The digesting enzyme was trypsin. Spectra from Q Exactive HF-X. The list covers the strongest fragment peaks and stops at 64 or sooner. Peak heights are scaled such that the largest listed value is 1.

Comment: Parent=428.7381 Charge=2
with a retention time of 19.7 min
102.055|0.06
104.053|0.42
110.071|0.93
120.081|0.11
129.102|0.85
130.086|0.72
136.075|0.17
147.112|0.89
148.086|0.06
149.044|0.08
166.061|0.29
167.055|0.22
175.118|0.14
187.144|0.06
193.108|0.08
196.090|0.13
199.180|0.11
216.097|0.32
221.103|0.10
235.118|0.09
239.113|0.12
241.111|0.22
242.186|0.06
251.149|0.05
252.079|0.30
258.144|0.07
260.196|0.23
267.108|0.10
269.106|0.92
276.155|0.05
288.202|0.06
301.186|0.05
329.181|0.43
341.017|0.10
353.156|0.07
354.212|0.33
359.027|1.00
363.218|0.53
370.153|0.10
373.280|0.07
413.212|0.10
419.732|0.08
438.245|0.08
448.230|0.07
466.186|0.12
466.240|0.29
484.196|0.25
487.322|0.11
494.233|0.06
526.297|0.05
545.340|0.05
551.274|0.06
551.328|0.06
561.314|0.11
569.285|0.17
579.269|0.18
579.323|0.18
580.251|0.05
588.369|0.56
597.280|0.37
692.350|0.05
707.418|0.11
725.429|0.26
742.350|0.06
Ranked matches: {"MHTNLLK": "99%"}
Modifications: none; Elemental formula: C37H65N11O10S; Calculated monoisotopic mass: 855.4637 Da; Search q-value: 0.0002; Observed mass: 855.462 Da; Order not shown by the fragments: none
Marked peaks: 147.112 y1; 260.196 y2; 373.280 y3; 487.322 y4; 588.369 y5; 725.429 y6; 363.218 y6(2+); 269.106 b2; 370.153 b3; 484.196 b4; 597.280 b5; 129.102 y1-H2O; 130.086 y1-NH3; 242.186 y2-H2O; 707.418 y6-H2O; 354.212 y6-H2O(2+); 466.186 b4-H2O; 579.269 b5-H2O; 580.251 b5-NH3; 692.350 b6-H2O; 241.111 a2; 569.285 a5; 419.732 parent-H2O(2+); 216.097 int(TN); 221.103 int(HT-H2O); 239.113 int(HT); 329.181 int(TNL); 353.156 int(HTN); 466.240 int(HTNL); 104.053 Imm-M; 110.071 Imm-H